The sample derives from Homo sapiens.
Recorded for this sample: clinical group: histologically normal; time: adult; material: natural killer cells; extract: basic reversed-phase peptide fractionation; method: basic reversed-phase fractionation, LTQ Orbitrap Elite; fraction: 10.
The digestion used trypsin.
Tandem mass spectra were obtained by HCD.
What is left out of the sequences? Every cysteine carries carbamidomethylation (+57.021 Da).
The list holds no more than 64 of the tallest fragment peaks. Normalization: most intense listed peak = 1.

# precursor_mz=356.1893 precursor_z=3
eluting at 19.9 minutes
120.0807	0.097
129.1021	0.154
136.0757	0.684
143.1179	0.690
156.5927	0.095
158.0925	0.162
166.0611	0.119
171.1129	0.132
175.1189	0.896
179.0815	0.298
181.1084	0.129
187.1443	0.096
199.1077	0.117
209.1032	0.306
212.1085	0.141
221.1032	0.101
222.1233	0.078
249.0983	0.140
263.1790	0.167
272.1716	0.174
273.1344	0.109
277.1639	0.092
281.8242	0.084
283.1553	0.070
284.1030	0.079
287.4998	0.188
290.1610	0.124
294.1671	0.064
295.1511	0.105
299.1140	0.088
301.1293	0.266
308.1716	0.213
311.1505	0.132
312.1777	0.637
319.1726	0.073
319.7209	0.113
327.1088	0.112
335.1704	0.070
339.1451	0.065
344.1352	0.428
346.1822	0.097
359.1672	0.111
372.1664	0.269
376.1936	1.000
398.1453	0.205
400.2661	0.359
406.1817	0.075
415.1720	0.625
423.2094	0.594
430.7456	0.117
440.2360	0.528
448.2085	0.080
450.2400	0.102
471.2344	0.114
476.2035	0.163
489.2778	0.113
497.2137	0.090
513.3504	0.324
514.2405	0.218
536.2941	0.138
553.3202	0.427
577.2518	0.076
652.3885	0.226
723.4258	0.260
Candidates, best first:
#1 [Carbamyl]-YHAVLQHR, 0.99
Modifications: carbamylation on the N-terminus | Bond coverage: 7 of 7 | Taxon: Homo sapiens | Neutral mass: 1065.546 Da
Explained peaks:
120.0807	0.097 (unknown)
129.1021	0.154 (unknown)
136.0757	0.684 (immonium Y)
143.1179	0.690 (internal AV-CO)
156.5927	0.095 (y2(2+))
158.0925	0.162 (y1-NH3)
166.0611	0.119 (unknown)
171.1129	0.132 (internal AV)
175.1189	0.896 (y1)
179.0815	0.298 (a1)
181.1084	0.129 (internal HA-CO)
187.1443	0.096 (unknown)
199.1077	0.117 (unknown)
209.1032	0.306 (internal HA)
212.1085	0.141 (y3-NH3(2+))
221.1032	0.101 (unknown)
222.1233	0.078 (unknown)
249.0983	0.140 (unknown)
263.1790	0.167 (unknown)
272.1716	0.174 (unknown)
273.1344	0.109 (unknown)
277.1639	0.092 (y4(2+))
281.8242	0.084 (unknown)
283.1553	0.070 (unknown)
284.1030	0.079 (unknown)
287.4998	0.188 (y7(3+))
290.1610	0.124 (unknown)
294.1671	0.064 (y2-H2O)
295.1511	0.105 (y2-NH3)
299.1140	0.088 (unknown)
301.1293	0.266 (unknown)
308.1716	0.213 (internal HAV)
311.1505	0.132 (unknown)
312.1777	0.637 (y2)
319.1726	0.073 (unknown)
319.7209	0.113 (unknown)
327.1088	0.112 (unknown)
335.1704	0.070 (unknown)
339.1451	0.065 (unknown)
344.1352	0.428 (b2)
346.1822	0.097 (unknown)
359.1672	0.111 (unknown)
372.1664	0.269 (unknown)
376.1936	1.000 (unknown)
398.1453	0.205 (unknown)
400.2661	0.359 (unknown)
406.1817	0.075 (unknown)
415.1720	0.625 (b3)
423.2094	0.594 (y3-NH3)
430.7456	0.117 (y7(2+))
440.2360	0.528 (y3)
448.2085	0.080 (unknown)
450.2400	0.102 (unknown)
471.2344	0.114 (unknown)
476.2035	0.163 (unknown)
489.2778	0.113 (unknown)
497.2137	0.090 (unknown)
513.3504	0.324 (unknown)
514.2405	0.218 (b4)
536.2941	0.138 (y4-NH3)
553.3202	0.427 (y4)
577.2518	0.076 (unknown)
652.3885	0.226 (y5)
723.4258	0.260 (y6)